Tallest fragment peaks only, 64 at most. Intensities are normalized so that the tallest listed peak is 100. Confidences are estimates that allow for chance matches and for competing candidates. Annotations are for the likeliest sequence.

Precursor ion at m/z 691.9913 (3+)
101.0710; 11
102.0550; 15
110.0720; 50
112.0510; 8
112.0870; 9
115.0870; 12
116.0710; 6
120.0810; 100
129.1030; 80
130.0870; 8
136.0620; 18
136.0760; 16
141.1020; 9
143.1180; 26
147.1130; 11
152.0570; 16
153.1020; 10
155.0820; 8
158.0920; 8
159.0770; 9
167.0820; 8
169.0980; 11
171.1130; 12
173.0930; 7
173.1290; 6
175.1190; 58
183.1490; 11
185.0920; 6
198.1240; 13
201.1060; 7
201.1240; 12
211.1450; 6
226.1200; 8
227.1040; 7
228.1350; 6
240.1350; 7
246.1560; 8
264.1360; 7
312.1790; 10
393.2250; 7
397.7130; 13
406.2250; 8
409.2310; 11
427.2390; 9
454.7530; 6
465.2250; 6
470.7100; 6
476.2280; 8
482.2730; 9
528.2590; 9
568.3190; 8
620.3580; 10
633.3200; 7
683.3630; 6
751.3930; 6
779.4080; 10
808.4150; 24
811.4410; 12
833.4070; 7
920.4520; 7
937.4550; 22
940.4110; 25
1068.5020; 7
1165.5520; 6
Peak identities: 175.1190 -> y1 +R, 246.1560 -> y2 +A, 393.2250 -> y3 +F, 620.3580 -> y5 +NL, 751.3930 -> y6 +M, 808.4150 -> y7 +G, 937.4550 -> y8 +E, 1068.5020 -> y9 +M, 1165.5520 -> y10 +P, 173.0930 -> b3++ +KDT, 158.0920 -> y1-NH3, 226.1200 -> b2-H2O, 227.1040 -> b2-NH3, 811.4410 -> b7-H3PO4, 406.2250 -> b7-H3PO4++, 454.7530 -> b8-H3PO4++, 101.0710 -> imm Q, 102.0550 -> imm E, 112.0870 -> imm R-NH3, 120.0810 -> imm F
Peptide matches:
- KDTRLS(+79.97)QPMEGMNLFAR | low, 55%
- KDT(+79.97)RLSQPMEGMNLFAR | low, 45%
Precursor neutral mass: 2072.952 Da

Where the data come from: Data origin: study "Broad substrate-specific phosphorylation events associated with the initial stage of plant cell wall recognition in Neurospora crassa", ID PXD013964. Sample from Neurospora crassa. Conditions of this sample: strain: FGSC 2489; genotype: wild type; medium: Vogel's salts, pre-grown on 2% sucrose; treatment: D-galacturonic acid + L-rhamnose; dose: 1 mM each; time: 2 minute; extract: IMAC phosphopeptide enrichment. Enzyme used for proteolysis: trypsin. Acquisition instrument: Q Exactive.